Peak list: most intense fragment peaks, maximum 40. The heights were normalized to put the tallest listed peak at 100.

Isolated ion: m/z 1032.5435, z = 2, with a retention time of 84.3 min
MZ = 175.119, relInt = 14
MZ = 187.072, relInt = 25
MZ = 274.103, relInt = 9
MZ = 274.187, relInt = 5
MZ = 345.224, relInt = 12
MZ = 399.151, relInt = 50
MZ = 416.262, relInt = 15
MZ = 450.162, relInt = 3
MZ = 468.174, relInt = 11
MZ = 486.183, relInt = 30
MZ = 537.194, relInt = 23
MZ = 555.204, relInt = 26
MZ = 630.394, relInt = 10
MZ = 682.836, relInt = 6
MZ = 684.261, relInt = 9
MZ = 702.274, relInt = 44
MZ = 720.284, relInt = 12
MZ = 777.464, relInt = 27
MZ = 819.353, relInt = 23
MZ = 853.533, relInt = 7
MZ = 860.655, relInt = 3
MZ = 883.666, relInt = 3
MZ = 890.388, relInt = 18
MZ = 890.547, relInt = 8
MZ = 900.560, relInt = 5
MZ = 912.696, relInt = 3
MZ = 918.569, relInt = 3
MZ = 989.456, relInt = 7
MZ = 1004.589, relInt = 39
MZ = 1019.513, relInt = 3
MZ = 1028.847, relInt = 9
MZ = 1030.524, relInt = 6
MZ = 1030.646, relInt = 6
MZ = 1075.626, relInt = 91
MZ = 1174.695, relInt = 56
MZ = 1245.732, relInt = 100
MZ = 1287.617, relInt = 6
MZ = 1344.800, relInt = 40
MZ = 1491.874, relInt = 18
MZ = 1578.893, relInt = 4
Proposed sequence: [-17.0265]-QTGESSFVAVANIFTLAAVR
Estimated probability: 99%
Bond coverage: 15 of 19
From protein: Slr0106 protein (slr0106, Q55877)
Protein positions: 51-70
Species: Synechocystis sp.
Neutral mass: 2063.072 Da
Stretches of unproven order: Q1-E4, T15-L16
Labelled peaks:
MZ = 175.119, relInt = 14, assignment = y1
MZ = 187.072, relInt = 25, assignment = int(GE)
MZ = 274.103, relInt = 9, assignment = int(GES)
MZ = 274.187, relInt = 5, assignment = y2
MZ = 345.224, relInt = 12, assignment = y3
MZ = 399.151, relInt = 50, assignment = b4
MZ = 416.262, relInt = 15, assignment = y4
MZ = 450.162, relInt = 3, assignment = none
MZ = 468.174, relInt = 11, assignment = b5-H2O
MZ = 486.183, relInt = 30, assignment = b5
MZ = 537.194, relInt = 23, assignment = none
MZ = 555.204, relInt = 26, assignment = b6-H2O
MZ = 630.394, relInt = 10, assignment = y6
MZ = 682.836, relInt = 6, assignment = none
MZ = 684.261, relInt = 9, assignment = none
MZ = 702.274, relInt = 44, assignment = b7-H2O
MZ = 720.284, relInt = 12, assignment = b7
MZ = 777.464, relInt = 27, assignment = y7
MZ = 819.353, relInt = 23, assignment = b8
MZ = 853.533, relInt = 7, assignment = none
MZ = 860.655, relInt = 3, assignment = none
MZ = 883.666, relInt = 3, assignment = none
MZ = 890.388, relInt = 18, assignment = b9
MZ = 890.547, relInt = 8, assignment = y8
MZ = 900.560, relInt = 5, assignment = none
MZ = 912.696, relInt = 3, assignment = none
MZ = 918.569, relInt = 3, assignment = none
MZ = 989.456, relInt = 7, assignment = b10
MZ = 1004.589, relInt = 39, assignment = y9
MZ = 1019.513, relInt = 3, assignment = none
MZ = 1028.847, relInt = 9, assignment = none
MZ = 1030.524, relInt = 6, assignment = none
MZ = 1030.646, relInt = 6, assignment = none
MZ = 1075.626, relInt = 91, assignment = y10
MZ = 1174.695, relInt = 56, assignment = y11
MZ = 1245.732, relInt = 100, assignment = y12
MZ = 1287.617, relInt = 6, assignment = b13
MZ = 1344.800, relInt = 40, assignment = y13
MZ = 1491.874, relInt = 18, assignment = y14
MZ = 1578.893, relInt = 4, assignment = y15

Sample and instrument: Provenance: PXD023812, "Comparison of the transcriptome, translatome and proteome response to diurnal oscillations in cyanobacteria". The material is from Synechocystis sp. PCC 6803 substr. GT-I. Experimental condition: strain: PCC 6803 substrain GT-I; material: cells; medium: BG-11; setting: turbidostat photobioreactor, artificial day-night light regime, 7% CO2. The enzyme used for digestion was trypsin. Instrument: Q Exactive HF, HCD.